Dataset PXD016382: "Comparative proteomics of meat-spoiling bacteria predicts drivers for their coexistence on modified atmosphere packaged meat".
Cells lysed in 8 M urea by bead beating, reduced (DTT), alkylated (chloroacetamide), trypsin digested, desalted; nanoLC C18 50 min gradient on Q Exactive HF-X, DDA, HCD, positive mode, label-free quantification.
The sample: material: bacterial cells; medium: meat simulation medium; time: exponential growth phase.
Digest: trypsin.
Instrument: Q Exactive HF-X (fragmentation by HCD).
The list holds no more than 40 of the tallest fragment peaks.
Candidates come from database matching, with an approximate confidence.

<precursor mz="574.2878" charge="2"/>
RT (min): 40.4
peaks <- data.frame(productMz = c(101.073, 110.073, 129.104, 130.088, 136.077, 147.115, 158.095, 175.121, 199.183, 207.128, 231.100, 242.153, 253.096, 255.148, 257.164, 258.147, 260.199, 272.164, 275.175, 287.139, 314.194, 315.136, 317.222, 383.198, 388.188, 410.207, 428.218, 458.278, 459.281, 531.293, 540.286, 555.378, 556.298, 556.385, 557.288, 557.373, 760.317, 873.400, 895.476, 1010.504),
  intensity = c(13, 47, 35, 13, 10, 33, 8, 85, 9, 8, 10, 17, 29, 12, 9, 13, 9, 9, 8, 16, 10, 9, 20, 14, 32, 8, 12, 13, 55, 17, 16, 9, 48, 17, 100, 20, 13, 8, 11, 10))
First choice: HDYWSALQK - 99%
Modifications: none; Formula: C53H74N14O15; Precursor mass error: +13.3 ppm; Explained intensity: 31%; Bonds covered: 5 of 8; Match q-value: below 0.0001; Observed mass: 1146.561 Da; Order taken from the database: Y3-A6
Annotated peaks:
imm Q	101.07
imm H	110.07
y1-H2O	129.10
y1-NH3	130.09
imm Y	136.08
y1	147.12
b2	253.10
y2-H2O	257.16
y2-NH3	258.15
internal-SAL	272.16
y2	275.18
b6	760.32
b7	873.40
y7	895.48
y8	1010.50